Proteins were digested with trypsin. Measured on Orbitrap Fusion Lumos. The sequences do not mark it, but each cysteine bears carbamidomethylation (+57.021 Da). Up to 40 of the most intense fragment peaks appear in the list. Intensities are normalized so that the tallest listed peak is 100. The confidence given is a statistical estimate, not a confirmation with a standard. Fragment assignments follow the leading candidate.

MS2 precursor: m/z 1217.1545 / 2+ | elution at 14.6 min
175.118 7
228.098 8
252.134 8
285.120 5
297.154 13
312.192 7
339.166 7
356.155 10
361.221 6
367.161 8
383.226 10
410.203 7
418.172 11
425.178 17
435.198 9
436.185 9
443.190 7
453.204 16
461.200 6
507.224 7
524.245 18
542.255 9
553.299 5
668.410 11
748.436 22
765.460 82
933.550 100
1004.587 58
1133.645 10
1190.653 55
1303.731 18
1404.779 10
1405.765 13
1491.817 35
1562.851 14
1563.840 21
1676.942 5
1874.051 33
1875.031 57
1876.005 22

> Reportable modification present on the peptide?
No, none to report.

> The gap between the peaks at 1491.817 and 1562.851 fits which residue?
Subtraction gives 71.034, which matches the residue mass of alanine (A) (71.037).

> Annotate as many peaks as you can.
175.118 -> y(1); 361.221 -> y(3); 668.410 -> y(6); 765.460 -> y(7); 933.550 -> y(9); 1004.587 -> y(10); 1133.645 -> y(11); 1190.653 -> y(12); 1303.731 -> y(13); 1404.779 -> y(14); 1491.817 -> y(15); 1562.851 -> y(16); 1874.051 -> y(19); 461.200 -> b(6); 748.436 -> y(7)-NH3; 285.120 -> b(4)-H2O; 356.155 -> b(5)-H2O; 443.190 -> b(6)-H2O; 542.255 -> b(7)-H2O; 312.192 -> int(PTL); 383.226 -> int(PTLA)

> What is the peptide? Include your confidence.
GASSASVPTLASTLGEAPAPPPLSVR (secure)

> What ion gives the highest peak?
The ion observed at m/z 933.550 is y(9). It represents the last 9 residues (PAPPPLSVR), charge 1+.

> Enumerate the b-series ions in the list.
b6.

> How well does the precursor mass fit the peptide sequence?
Theoretical m/z = 1217.1528, thus error = +1.4 ppm.